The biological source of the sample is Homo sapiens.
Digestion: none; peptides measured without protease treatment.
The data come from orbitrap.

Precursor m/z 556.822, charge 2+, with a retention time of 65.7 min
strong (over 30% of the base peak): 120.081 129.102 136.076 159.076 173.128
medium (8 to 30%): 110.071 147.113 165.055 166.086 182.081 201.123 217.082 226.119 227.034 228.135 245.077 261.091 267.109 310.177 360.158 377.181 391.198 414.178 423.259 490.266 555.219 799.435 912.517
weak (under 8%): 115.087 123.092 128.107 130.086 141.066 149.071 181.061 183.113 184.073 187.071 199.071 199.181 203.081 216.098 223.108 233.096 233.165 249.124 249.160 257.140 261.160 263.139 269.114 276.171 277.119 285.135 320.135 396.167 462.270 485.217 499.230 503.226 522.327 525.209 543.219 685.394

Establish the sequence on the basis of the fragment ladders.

The precursor, m/z 556.822 with charge state 2+, has neutral mass 1111.629 Da.

Take water plus a proton (19.018) as the start and read the y series from the C-terminus:
y1 147.113: +128.095 = K
y2 310.177: +163.064 = Y
y3 423.259: +113.082 = L/I
y4 522.327: +99.068 = V
y5 685.394: +163.067 = Y
y6 799.435: +114.041 = N
y7 912.517: +113.082 = L/I
From: last y ion; to: whole peptide (MH+); difference: 200.12 = a gap that fits L/I + S, or T + V (order open)

Sequence with mass gaps: [200.12 Da]LNYVLYK. I and L are not distinguished.

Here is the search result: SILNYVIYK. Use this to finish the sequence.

200.12 Da is SI, whose residues add up to 200.116.
Calculated mass 1111.628 Da; observed 1111.629 Da.

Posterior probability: 99%
Annotation: y1-H2O at 129.102, y1-NH3 at 130.086, Y immonium at 136.076, y1 at 147.113, a2 at 173.128, b2-H2O at 183.113, b2 at 201.123, y2 at 310.177, internal-NYV at 377.181, internal-LNY at 391.198, y3 at 423.259, internal-LNYV at 490.266, y4 at 522.327, y5 at 685.394, y6 at 799.435, y7 at 912.517